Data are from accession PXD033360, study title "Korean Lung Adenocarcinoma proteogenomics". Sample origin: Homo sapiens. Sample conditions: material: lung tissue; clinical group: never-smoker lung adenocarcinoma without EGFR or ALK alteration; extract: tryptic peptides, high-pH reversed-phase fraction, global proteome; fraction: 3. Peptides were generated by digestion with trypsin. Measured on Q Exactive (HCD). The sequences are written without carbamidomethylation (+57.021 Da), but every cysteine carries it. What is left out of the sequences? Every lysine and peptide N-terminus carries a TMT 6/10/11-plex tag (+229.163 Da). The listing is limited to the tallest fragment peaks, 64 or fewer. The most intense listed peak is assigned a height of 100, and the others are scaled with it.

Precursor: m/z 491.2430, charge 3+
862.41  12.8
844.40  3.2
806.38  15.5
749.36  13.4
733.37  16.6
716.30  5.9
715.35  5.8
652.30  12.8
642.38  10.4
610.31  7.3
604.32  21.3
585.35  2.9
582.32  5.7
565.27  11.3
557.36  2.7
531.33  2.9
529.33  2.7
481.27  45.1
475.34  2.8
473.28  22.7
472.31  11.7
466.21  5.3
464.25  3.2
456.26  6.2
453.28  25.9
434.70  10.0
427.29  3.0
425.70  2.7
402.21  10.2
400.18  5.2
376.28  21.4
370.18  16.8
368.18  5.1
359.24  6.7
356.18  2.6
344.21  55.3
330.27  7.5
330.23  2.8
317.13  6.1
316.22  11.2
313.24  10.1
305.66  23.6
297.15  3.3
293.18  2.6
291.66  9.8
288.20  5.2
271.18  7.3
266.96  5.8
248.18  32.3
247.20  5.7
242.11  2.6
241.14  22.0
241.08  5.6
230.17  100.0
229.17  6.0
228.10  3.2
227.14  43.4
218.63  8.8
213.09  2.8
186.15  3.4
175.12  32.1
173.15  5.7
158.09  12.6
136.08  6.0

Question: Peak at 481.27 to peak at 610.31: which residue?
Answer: Between the peaks lies a gap of 129.04, matching glutamate (E), for which the residue mass is 129.04.

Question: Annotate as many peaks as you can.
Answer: y1 (175.12), y2 (288.20), y3 (359.24), y4 (473.28), y5 (604.32), y6 (733.37), y7 (862.41), b1 (344.21), b2 (481.27), b2^2 (241.14), b3 (610.31), b3^2 (305.66), b4^2 (370.18), b5^2 (434.70), y1-17 (158.09), y2-17 (271.18), y4-17 (456.26), y6-18 (715.35), y7-18 (844.40), b2-17 (464.25), b3-17^2 (297.15), b5-18^2 (425.70), a1 (316.22), a2 (453.28), a3 (582.32), int. MNA (317.13), tag ion (230.17)

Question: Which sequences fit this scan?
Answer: NHEEEMNALR
ID confidence: confident, 99%
Next best: nothing close

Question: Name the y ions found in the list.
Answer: y1, y2, y3, y4, y5, y6 and y7.

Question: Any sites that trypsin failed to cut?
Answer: No, none.